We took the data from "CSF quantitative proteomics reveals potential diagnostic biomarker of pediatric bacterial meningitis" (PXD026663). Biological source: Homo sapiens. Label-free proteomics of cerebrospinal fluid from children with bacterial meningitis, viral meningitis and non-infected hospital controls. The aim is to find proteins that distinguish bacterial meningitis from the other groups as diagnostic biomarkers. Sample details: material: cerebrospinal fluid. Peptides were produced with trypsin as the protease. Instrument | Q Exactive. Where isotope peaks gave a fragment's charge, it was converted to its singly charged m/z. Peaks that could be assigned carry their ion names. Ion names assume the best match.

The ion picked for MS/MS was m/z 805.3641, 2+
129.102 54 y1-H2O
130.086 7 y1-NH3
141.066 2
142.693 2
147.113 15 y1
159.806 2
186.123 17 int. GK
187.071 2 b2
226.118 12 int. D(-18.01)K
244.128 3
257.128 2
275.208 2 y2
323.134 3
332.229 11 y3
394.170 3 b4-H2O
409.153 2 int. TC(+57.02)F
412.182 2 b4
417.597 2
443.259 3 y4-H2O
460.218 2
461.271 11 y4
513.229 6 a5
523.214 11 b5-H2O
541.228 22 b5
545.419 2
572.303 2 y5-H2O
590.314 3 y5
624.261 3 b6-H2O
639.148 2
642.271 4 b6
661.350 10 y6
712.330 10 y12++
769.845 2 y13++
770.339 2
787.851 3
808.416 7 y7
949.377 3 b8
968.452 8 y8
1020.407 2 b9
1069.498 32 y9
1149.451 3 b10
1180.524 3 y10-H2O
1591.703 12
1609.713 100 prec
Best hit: ADD(-18.01)KETC(+57.02)FAEEGKK - 85% or another sequence or form - 15%
Mass error: +2.9 ppm
Backbone bonds with an ion: 12 of 13
Protein match: Albumin (ALB, P02768)
Residues: 585-598
Organism: Homo sapiens